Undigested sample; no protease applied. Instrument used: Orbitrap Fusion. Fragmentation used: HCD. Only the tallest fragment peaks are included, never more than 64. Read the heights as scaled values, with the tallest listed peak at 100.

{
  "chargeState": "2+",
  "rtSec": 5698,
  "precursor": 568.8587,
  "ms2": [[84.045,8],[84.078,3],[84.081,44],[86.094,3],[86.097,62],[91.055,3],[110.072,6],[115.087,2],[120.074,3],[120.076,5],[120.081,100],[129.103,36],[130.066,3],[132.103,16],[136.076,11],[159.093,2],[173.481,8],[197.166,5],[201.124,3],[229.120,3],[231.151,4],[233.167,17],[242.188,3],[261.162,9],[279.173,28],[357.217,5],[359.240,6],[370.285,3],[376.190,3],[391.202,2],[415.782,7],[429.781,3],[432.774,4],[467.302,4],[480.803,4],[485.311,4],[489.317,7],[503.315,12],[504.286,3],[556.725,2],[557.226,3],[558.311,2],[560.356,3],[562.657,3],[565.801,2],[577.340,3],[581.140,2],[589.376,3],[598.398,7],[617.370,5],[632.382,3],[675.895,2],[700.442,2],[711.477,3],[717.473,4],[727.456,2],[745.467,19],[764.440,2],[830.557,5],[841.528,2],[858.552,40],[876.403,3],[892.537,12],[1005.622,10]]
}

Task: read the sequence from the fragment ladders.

With a charge of 2+, the precursor at m/z 568.8587 amounts to 1135.703 Da as a neutral molecule.

In the b series, reading runs from the N-terminus and begins at a proton (1.007):
b2 242.188: +241.181 = possibly K + L/I
b3 370.285: +128.097 = K
b4 485.311: +115.026 = D
b5 598.398: +113.087 = L/I
b6 745.467: +147.069 = F
b7 858.552: +113.085 = L/I
b8 1005.622: +147.070 = F
From the last b ion to the whole peptide (MH+, less water): 113.08 = L/I

Putting the steps together: [gap 241.181]KDLFLFL. This is not a full sequence. L stands for leucine or isoleucine, which have the same mass.

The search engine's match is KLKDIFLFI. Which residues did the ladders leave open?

- KL: calculated 241.179, observed 241.181
Its calculated mass is 1135.701 Da, and the precursor gives 1135.703.

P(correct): 99%
What each peak is: 84.081 Imm-K-NH3 | 86.097 Imm-L/I | 120.081 Imm-F | 132.103 y1 | 201.124 internal DI-CO | 229.120 internal DI | 242.188 b2 | 261.162 y2-H2O | 279.173 y2 | 357.217 internal LKD | 370.285 b3 | 376.190 internal DIF | 429.781 b7++ | 467.302 b4-H2O | 485.311 b4 | 503.315 b8++ | 504.286 internal KDIF | 598.398 b5 | 717.473 a6 | 727.456 b6-H2O | 745.467 b6 | 830.557 a7 | 841.528 b7-NH3 | 858.552 b7 | 1005.622 b8